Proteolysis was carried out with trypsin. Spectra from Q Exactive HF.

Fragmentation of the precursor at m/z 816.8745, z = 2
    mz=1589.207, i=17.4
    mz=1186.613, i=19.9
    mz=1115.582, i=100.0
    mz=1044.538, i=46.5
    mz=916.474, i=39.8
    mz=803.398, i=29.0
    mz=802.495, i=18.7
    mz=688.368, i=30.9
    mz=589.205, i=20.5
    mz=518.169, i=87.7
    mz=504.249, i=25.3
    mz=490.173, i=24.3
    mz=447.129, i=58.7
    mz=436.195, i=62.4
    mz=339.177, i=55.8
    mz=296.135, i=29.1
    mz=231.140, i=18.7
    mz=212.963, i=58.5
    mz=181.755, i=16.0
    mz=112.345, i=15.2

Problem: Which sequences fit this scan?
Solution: {"HGTC(+47.98)AAQLDALNSQR": 0.90}

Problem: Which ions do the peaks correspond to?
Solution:
1115.582,y10
518.169,b5
447.129,b4
1044.538,y9
916.474,y8
688.368,y6
296.135,b3
803.398,y7
504.249,y4
490.173,a5
589.205,b6
1186.613,y11

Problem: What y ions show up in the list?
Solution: y4, y6, y7, y8, y9, y10 and y11.

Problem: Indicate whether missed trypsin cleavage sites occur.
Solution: No site was missed.